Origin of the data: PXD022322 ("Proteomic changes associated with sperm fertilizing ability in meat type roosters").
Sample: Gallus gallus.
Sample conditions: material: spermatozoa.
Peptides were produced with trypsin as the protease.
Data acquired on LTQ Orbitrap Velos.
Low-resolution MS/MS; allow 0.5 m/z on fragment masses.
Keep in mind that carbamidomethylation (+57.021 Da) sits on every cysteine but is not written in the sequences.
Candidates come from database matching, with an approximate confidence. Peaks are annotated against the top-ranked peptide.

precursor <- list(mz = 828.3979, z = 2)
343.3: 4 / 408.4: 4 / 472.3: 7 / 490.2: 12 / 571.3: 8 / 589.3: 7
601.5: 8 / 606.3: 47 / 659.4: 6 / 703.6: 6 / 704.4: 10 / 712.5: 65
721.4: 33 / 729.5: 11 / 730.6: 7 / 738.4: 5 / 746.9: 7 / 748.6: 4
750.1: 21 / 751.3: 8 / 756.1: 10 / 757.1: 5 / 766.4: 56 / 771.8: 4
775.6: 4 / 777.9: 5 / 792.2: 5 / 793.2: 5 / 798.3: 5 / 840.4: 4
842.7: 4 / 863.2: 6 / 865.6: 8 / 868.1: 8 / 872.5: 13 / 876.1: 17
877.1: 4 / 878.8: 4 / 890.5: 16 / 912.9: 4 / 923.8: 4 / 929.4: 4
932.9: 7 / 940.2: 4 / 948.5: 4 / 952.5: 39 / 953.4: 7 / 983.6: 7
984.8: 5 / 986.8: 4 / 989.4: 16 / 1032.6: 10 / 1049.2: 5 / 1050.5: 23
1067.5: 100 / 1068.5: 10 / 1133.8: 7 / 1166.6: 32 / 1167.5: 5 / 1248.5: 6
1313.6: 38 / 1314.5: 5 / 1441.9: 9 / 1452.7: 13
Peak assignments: 490.2 y4, 704.4 y6, 989.4 y9, 952.5 b10, 1166.6 b12, 472.3 y4-18, 953.4 b10 isotope, 1167.5 b12 isotope
Possible sequences:
1. SGSNLAHSTPVDMPSR, probability 40%
2. anything else, probability 60%